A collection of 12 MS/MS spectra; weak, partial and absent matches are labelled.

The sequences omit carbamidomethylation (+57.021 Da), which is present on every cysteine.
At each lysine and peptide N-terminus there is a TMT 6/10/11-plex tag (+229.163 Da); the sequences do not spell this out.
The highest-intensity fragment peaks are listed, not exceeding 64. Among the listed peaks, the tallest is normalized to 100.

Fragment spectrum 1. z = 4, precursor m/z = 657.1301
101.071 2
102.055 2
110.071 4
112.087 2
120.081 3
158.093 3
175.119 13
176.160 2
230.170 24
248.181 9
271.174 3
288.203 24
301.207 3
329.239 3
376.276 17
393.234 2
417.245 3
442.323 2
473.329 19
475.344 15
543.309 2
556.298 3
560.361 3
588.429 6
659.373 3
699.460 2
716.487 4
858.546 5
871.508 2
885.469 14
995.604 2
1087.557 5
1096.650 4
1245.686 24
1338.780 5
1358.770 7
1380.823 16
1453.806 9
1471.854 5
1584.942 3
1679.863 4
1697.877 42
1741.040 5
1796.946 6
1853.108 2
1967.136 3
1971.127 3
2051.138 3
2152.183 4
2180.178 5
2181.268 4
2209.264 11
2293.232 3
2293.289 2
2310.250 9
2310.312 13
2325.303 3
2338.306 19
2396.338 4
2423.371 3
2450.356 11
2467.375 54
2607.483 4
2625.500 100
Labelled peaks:
376.276,y(1)
475.344,y(2)
588.429,y(3)
716.487,y(4)
329.239,b(1)
858.546,b(4)
995.604,b(5)
1096.650,b(6)
1338.780,b(8)
1453.806,b(9)
1697.877,b(11)
1796.946,b(12)
699.460,y(4)-NH3
1679.863,b(11)-H2O
2625.500,precursor
101.071,imm(Q)
102.055,imm(E)
110.071,imm(H)
230.170,tag ion
Matches:
- VGKDHTLEDEDVIQIVK - 99%
Modified residues: only the fixed ones; Precursor mass error: -3.1 ppm; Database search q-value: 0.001; From protein: Developmentally-regulated GTP-binding protein 1 (DRG1, Q9Y295)

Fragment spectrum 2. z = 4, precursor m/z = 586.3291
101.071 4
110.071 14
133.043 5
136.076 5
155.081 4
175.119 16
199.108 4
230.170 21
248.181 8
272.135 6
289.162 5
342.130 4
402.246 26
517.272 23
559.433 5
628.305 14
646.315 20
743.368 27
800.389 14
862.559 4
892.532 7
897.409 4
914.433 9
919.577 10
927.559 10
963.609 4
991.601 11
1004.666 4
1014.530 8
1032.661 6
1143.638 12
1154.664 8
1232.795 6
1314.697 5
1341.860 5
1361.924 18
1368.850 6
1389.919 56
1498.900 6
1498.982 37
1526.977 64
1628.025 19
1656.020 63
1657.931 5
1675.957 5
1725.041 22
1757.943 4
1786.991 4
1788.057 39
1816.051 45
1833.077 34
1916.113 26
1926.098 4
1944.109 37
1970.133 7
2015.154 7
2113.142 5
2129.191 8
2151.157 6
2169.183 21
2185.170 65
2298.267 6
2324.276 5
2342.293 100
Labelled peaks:
175.119,y(1)
927.559,y(6)
892.532,b(4)
991.601,b(5)
1154.664,b(6)
1314.697,b(7)
2151.157,b(13)-NH3
559.433,a(1)
963.609,a(5)
2342.293,precursor
133.043,imm(C(cam))
136.076,imm(Y)
230.170,tag ion
Matches:
- KSMSVYCTPNKPSR - 90%
Modified residues: only the fixed ones; Precursor mass error: +0.8 ppm; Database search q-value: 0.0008; From protein: Sarcoplasmic/endoplasmic reticulum calcium ATPase 2 (ATP2A2, P16615)

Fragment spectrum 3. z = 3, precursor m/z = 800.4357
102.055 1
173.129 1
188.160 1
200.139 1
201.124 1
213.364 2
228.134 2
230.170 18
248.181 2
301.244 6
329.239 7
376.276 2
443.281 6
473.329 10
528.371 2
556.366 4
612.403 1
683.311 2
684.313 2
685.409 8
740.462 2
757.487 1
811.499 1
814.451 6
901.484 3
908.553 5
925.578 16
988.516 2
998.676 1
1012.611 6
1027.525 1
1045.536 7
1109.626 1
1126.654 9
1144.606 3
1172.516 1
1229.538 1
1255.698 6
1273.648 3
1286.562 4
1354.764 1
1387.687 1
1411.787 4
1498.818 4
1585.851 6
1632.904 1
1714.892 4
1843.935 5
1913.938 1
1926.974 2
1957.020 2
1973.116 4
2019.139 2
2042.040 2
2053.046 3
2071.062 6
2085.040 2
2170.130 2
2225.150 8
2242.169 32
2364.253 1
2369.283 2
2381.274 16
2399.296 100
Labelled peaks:
376.276,y(1)
473.329,y(2)
757.487,y(5)
925.578,y(7)
1012.611,y(8)
1126.654,y(9)
1255.698,y(10)
1354.764,y(11)
1411.787,y(12)
1498.818,y(13)
1585.851,y(14)
1714.892,y(15)
1843.935,y(16)
1957.020,y(17)
2071.062,y(18)
329.239,b(1)
443.281,b(2)
556.366,b(3)
685.409,b(4)
814.451,b(5)
901.484,b(6)
988.516,b(7)
1045.536,b(8)
1144.606,b(9)
1273.648,b(10)
1387.687,b(11)
1926.974,b(17)
612.403,y(3)-NH3
740.462,y(5)-NH3
811.499,y(6)-NH3
908.553,y(7)-NH3
1109.626,y(9)-NH3
2053.046,y(18)-H2O
1027.525,b(8)-H2O
301.244,a(1)
528.371,a(3)
2399.296,precursor
200.139,internal NL-CO
228.134,internal NL
102.055,imm(E)
230.170,tag ion
Matches:
- VNLEESSGVENSPAGARPK - 99%
Modified residues: only the fixed ones; Precursor mass error: -0.2 ppm; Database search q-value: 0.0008; From protein: Sec1 family domain-containing protein 1 (SCFD1, Q8WVM8)

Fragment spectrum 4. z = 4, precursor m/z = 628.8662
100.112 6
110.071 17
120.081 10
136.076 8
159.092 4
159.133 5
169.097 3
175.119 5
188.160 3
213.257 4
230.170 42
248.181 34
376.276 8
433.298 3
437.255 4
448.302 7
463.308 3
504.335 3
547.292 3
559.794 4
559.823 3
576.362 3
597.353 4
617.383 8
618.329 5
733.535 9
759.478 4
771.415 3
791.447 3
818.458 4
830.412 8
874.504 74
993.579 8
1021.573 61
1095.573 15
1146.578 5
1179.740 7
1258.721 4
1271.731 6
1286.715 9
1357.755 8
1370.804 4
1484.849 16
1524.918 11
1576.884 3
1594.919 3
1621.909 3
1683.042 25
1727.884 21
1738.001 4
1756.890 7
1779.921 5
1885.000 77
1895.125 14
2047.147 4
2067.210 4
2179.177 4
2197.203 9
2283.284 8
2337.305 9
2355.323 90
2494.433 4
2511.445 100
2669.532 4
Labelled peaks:
376.276,y(1)
733.535,y(2)
1683.042,y(8)
1895.125,y(10)
2067.210,y(12)
547.292,b(3)
618.329,b(4)
830.412,b(6)
1779.921,b(12)
136.076,imm(Y)
230.170,tag ion
Matches:
- SETAPDSYKVQDKK - 90%
Modified residues: only the fixed ones; Precursor mass error: +0.0 ppm; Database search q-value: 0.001; From protein: Ensconsin (MAP7, Q14244)

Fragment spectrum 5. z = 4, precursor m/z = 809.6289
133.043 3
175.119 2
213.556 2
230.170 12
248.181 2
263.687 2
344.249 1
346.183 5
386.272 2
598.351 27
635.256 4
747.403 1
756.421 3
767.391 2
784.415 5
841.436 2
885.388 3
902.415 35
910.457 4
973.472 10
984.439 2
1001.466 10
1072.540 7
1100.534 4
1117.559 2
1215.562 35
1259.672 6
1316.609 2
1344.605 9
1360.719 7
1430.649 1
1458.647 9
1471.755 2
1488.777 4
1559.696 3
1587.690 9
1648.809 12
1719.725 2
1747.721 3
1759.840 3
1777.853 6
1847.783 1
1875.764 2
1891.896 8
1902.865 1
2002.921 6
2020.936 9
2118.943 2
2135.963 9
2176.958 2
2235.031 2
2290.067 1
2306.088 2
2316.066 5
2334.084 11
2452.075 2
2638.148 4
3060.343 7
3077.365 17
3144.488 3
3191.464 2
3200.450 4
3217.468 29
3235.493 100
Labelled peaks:
175.119,y(1)
346.183,y(3)
635.256,y(5)
902.415,y(8)
1259.672,y(9)
1360.719,y(10)
1488.777,y(11)
1648.809,y(12)
1777.853,y(13)
1891.896,y(14)
2020.936,y(15)
2135.963,y(16)
2235.031,y(17)
2452.075,y(19)
2638.148,y(21)
386.272,b(1)
598.351,b(3)
784.415,b(5)
841.436,b(6)
1001.466,b(7)
1100.534,b(8)
1215.562,b(9)
1344.605,b(10)
1458.647,b(11)
1587.690,b(12)
1747.721,b(13)
1875.764,b(14)
2334.084,b(16)
885.388,y(8)-NH3
1471.755,y(11)-NH3
1759.840,y(13)-H2O
2002.921,y(15)-H2O
2118.943,y(16)-NH3
767.391,b(5)-NH3
984.439,b(7)-NH3
2316.066,b(16)-H2O
756.421,a(5)
973.472,a(7)
1072.540,a(8)
1316.609,a(10)
1430.649,a(11)
1559.696,a(12)
1719.725,a(13)
1847.783,a(14)
2306.088,a(16)
3235.493,precursor
747.403,internal CQTK
133.043,imm(C(cam))
230.170,tag ion
Matches:
- RPDGEGCVDENECQTKPGICENGR - 99%
Modified residues: only the fixed ones; Precursor mass error: +0.2 ppm; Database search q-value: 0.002; From protein: Fibrillin-1 (FBN1, P35555)

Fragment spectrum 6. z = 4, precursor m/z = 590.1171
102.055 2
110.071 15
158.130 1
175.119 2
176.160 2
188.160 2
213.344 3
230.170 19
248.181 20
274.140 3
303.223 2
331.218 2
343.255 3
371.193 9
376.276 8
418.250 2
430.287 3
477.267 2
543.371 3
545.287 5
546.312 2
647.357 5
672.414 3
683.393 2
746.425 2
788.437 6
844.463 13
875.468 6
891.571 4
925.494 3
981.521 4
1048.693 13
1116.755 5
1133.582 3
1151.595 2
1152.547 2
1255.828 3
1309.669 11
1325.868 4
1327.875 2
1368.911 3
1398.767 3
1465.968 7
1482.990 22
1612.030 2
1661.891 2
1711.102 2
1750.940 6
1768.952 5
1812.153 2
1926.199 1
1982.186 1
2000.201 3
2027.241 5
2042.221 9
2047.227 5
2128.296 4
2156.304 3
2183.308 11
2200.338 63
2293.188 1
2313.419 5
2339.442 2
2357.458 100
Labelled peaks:
376.276,y(1)
1116.755,y(6)
1482.990,y(9)
1612.030,y(10)
1711.102,y(11)
1812.153,y(12)
1926.199,y(13)
2027.241,y(14)
331.218,b(1)
546.312,b(3)
647.357,b(4)
746.425,b(5)
875.468,b(6)
1982.186,b(14)
1255.828,y(7)-NH3
1368.911,y(8)-NH3
1465.968,y(9)-NH3
303.223,a(1)
2357.458,precursor
102.055,imm(E)
230.170,tag ion
Matches:
- TTNTVEPLRGNLVKK - 99%
Modified residues: only the fixed ones; Precursor mass error: -0.7 ppm; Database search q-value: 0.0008; From protein: Lymphocyte antigen 6D (LY6D, Q14210)

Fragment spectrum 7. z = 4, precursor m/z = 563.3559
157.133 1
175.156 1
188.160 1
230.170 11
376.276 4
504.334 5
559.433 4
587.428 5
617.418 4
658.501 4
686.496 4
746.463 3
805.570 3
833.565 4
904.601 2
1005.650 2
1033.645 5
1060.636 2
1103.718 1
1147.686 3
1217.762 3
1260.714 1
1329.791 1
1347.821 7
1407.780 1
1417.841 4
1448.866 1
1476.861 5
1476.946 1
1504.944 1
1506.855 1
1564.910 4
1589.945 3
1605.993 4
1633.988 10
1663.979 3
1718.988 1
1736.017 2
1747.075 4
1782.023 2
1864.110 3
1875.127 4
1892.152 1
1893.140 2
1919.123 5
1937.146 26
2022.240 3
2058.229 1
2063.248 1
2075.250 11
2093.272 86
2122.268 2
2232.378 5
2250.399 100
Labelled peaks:
376.276,y(1)
504.334,y(2)
617.418,y(3)
746.463,y(4)
1103.718,y(5)
1217.762,y(6)
1417.841,y(8)
1564.910,y(9)
1663.979,y(10)
587.428,b(1)
686.496,b(2)
833.565,b(3)
904.601,b(4)
1033.645,b(5)
1147.686,b(6)
1504.944,b(7)
1633.988,b(8)
1747.075,b(9)
1875.127,b(10)
559.433,a(1)
658.501,a(2)
805.570,a(3)
1005.650,a(5)
1476.946,a(7)
1605.993,a(8)
2250.399,precursor
230.170,tag ion
Matches:
- KVFAENKEIQK - 99%
Modified residues: only the fixed ones; Precursor mass error: +1.2 ppm; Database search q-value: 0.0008; From protein: Anterior gradient protein 2 homolog (AGR2, O95994)

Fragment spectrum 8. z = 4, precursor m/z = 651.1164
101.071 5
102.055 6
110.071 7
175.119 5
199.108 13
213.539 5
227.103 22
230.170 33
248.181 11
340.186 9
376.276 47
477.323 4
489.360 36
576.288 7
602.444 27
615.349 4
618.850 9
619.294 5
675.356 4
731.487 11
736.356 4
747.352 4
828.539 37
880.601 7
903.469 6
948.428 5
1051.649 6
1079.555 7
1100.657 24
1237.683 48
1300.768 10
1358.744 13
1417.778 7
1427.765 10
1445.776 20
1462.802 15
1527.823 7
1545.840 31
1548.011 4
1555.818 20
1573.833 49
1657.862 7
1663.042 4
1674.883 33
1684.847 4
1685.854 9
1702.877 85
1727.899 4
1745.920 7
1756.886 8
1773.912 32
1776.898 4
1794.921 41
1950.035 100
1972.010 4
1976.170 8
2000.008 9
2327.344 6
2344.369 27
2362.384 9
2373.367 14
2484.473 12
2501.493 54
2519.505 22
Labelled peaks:
376.276,y(1)
489.360,y(2)
602.444,y(3)
731.487,y(4)
828.539,y(5)
1100.657,b(5)
615.349,b(6) 2+
1358.744,b(7)
1445.776,b(8)
1573.833,b(9)
1702.877,b(10)
1773.912,b(11)
2000.008,b(13)
1427.765,b(8)-H2O
1555.818,b(9)-H2O
1685.854,b(10)-NH3
1756.886,b(11)-NH3
1417.778,a(8)
1545.840,a(9)
1674.883,a(10)
1745.920,a(11)
1972.010,a(13)
199.108,internal PE-CO
227.103,internal PE
340.186,internal PEL
101.071,imm(Q)
102.055,imm(E)
230.170,tag ion
Matches:
- RKNQDEESQEAPELLK - 99%
Modified residues: only the fixed ones; Precursor mass error: -0.5 ppm; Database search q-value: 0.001; From protein: ATP-binding cassette sub-family F member 1 (ABCF1, Q8NE71)

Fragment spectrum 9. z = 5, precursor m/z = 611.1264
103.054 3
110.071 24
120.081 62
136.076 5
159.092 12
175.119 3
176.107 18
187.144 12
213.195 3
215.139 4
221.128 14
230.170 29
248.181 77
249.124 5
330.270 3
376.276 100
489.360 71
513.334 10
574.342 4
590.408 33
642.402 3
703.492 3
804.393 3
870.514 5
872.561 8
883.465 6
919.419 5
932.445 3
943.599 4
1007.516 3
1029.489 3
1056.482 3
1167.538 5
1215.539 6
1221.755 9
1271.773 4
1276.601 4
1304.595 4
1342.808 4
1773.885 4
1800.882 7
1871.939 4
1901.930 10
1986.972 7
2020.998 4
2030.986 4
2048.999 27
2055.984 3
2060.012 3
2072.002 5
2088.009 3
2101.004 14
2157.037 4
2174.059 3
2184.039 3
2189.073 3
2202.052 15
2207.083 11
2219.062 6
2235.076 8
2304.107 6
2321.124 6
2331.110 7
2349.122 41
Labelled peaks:
376.276,y(1)
489.360,y(2)
590.408,y(3)
703.492,y(4)
2048.999,b(13)
2235.076,b(14)
2349.122,b(15)
1901.930,b(12)-H2O
2030.986,b(13)-H2O
2331.110,b(15)-H2O
2020.998,a(13)
2207.083,a(14)
2321.124,a(15)
187.144,internal LT-CO
215.139,internal LT
574.342,internal DKT
110.071,imm(H)
120.081,imm(F)
159.092,imm(W)
230.170,tag ion
Matches:
- FTDDDKTDHLSWEWNLTIK - 90%
Modified residues: only the fixed ones; Precursor mass error: -0.1 ppm; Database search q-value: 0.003; From protein: Rho GDP-dissociation inhibitor 1 (ARHGDIA, P52565)

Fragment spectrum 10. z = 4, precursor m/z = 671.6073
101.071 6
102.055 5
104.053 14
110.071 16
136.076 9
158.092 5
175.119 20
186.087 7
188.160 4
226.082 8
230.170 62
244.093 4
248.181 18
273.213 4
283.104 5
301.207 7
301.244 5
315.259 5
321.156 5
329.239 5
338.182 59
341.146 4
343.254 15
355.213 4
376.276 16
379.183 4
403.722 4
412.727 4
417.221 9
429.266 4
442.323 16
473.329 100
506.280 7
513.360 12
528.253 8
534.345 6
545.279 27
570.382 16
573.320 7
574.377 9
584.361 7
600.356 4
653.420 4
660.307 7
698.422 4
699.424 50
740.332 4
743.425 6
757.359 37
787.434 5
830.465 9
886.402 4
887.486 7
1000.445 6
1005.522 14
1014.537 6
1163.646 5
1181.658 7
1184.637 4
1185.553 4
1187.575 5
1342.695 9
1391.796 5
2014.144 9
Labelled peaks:
175.119,y(1)
506.280,y(4)
1181.658,b(6)
1391.796,b(8)
158.092,y(1)-NH3
1163.646,b(6)-H2O
101.071,imm(Q)
102.055,imm(E)
110.071,imm(H)
136.076,imm(Y)
230.170,tag ion
Matches:
- KDYQTSPLLETQAEDHPPR - 60%

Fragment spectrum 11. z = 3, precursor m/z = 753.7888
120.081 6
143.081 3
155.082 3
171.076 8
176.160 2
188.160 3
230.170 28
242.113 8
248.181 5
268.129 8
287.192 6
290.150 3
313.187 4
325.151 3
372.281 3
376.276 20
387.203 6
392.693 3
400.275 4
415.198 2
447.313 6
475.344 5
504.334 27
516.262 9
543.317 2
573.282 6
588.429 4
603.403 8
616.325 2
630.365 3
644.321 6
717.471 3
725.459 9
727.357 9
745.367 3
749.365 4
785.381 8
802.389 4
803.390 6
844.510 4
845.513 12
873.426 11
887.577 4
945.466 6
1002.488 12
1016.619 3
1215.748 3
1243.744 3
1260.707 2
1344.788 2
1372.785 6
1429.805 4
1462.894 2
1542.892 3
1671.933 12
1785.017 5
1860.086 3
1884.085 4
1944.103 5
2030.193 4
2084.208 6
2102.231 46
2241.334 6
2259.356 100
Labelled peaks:
376.276,y(1)
475.344,y(2)
588.429,y(3)
717.471,y(4)
887.577,y(6)
1016.619,y(7)
1860.086,y(12)
287.192,b(1)
400.275,b(2)
630.365,b(4)
1243.744,b(7)
1372.785,b(8)
1429.805,b(9)
1542.892,b(10)
1671.933,b(11)
1785.017,b(12)
1884.085,b(13)
372.281,a(2)
1215.748,a(7)
1344.788,a(8)
2259.356,precursor
230.170,tag ion
Matches:
- GITEQQKEGLEIVK - 99%
Modified residues: only the fixed ones; Precursor mass error: -0.4 ppm; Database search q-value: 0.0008; From protein: X-ray repair cross-complementing protein 5 (XRCC5, P13010)

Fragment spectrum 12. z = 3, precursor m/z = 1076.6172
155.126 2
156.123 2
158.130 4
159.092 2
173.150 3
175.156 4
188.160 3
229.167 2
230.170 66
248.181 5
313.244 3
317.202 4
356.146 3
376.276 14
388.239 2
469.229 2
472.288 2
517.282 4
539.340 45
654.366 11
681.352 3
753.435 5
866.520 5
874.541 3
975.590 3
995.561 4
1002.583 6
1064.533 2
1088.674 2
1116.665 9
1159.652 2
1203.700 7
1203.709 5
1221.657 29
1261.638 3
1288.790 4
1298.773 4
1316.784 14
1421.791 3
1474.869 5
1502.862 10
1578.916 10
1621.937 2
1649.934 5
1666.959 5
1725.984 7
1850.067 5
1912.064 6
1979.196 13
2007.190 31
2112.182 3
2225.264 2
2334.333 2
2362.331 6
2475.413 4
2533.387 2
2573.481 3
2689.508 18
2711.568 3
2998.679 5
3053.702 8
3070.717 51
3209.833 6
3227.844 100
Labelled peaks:
376.276,y(1)
539.340,y(2)
654.366,y(3)
753.435,y(4)
866.520,y(5)
995.561,y(6)
1221.657,y(8)
1578.916,y(9)
1725.984,y(10)
1912.064,y(11)
2112.182,y(13)
2225.264,y(14)
2711.568,y(16)
317.202,b(1)
388.239,b(2)
517.282,b(3)
874.541,b(4)
1116.665,b(6)
1203.700,b(7)
1316.784,b(8)
1502.862,b(9)
1649.934,b(10)
2007.190,b(11)
2362.331,b(14)
2475.413,b(15)
2689.508,b(17)
1298.773,b(8)-H2O
1088.674,a(6)
1288.790,a(8)
1474.869,a(9)
1621.937,a(10)
1979.196,a(11)
2334.333,a(14)
3227.844,precursor
356.146,internal PEE
469.229,internal PEEL
159.092,imm(W)
230.170,tag ion
Matches:
- SAEKEISLWFKPEELVDYK - 99%
Modified residues: only the fixed ones; Precursor mass error: -0.1 ppm; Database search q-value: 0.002; From protein: Nucleoside diphosphate kinase B (NME2, P22392)

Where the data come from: Source organism: Homo sapiens. The proteins had been digested by trypsin. Acquisition instrument: Q Exactive HF-X. Fragment peaks have been charge-reduced to 1+ wherever their charge could be determined.